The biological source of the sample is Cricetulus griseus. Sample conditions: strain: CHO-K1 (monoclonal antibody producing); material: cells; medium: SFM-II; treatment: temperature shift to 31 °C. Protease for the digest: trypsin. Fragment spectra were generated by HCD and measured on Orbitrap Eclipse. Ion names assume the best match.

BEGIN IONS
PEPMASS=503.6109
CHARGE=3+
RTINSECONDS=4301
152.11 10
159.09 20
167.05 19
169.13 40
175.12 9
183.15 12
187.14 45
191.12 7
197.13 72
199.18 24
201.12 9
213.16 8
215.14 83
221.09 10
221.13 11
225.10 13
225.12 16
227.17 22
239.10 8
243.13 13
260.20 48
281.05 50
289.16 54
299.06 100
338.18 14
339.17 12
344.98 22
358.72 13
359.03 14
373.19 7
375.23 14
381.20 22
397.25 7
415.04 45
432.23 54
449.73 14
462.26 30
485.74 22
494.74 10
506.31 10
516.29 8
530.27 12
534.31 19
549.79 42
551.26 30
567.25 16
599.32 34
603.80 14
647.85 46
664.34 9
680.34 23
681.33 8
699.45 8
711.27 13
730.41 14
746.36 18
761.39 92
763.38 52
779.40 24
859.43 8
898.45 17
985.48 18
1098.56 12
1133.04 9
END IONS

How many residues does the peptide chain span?
13 residues.

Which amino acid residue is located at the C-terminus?
Arginine (R)

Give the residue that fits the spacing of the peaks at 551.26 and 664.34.
The difference is 113.08, which corresponds to leucine or isoleucine (L/I), residue mass 113.08.

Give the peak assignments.
175.12 (y1 +R), 289.16 (y2 +N), 551.26 (y4 +FD), 664.34 (y5 +I), 761.39 (y6 +P), 381.20 (y6^2), 898.45 (y7 +H), 449.73 (y7^2), 985.48 (y8 +S), 1098.56 (y9 +L), 549.79 (y9^2), 599.32 (y10^2 +V), 647.85 (y11^2 +P), 432.23 (y11^3), 215.14 (b2 +LT), 197.13 (b2-H2O), 187.14 (a2)

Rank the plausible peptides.
LTPVLSHPIFDNR
Certainty: 99%
Lower-ranked matches: none